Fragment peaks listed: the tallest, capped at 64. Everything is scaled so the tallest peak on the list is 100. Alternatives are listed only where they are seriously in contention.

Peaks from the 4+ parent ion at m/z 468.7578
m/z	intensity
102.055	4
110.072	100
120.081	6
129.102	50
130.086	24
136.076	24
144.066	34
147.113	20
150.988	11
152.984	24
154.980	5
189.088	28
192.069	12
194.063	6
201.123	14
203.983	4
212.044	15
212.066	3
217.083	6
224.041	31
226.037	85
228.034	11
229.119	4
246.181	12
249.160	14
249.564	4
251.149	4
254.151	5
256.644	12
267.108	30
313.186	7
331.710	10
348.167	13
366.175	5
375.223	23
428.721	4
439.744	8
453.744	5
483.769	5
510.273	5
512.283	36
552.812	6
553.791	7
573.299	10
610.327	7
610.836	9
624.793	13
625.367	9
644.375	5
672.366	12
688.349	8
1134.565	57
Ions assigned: nothing assigned
Candidates, best first: none found
Neutral mass: 1871.002 Da

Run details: This one is from Bacillus subtilis subsp. subtilis str. 168. Sample details: strain: 168. Proteolysis was carried out with trypsin. MS/MS acquired on Q Exactive.